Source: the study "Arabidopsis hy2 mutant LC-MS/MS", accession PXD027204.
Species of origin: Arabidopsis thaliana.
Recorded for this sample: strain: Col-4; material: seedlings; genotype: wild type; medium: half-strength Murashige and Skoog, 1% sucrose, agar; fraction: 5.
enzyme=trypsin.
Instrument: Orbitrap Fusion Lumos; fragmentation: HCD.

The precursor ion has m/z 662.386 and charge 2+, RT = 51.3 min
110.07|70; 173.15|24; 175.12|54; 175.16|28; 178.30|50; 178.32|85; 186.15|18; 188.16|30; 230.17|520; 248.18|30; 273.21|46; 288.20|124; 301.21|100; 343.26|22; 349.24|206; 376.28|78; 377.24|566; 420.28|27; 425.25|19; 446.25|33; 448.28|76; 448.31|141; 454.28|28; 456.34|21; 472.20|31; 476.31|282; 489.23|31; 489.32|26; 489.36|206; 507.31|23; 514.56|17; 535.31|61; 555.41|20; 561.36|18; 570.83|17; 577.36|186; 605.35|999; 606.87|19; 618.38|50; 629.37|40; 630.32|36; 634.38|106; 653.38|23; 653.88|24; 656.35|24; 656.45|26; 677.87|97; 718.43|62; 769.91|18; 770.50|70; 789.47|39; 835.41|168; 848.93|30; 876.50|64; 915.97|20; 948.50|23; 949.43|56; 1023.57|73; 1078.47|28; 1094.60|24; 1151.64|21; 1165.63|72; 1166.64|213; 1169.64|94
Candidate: (+229.16)-AFSAGGDLK(+229.16), probability 0.99
Modifications: a TMT 6/10/11-plex tag on the N-terminus and a TMT 6/10/11-plex tag on K9
Monoisotopic mass: 1322.7600 Da
Backbone bonds with an ion: 6 of 8
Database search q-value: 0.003
Neutral mass: 1322.757 Da
Stretches of unproven order: G5-D7
Marked peaks: 230.17 cleaved tag, 273.21 a1, 301.21 b1, 376.28 y1, 420.28 a2, 448.28 b2, 489.36 y2, 507.31 a3, 535.31 b3, 653.38 p-H2O++, 653.88 p-NH3++, 718.43 y5, 789.47 y6, 835.41 b7, 876.50 y7, 948.50 b8, 1023.57 y8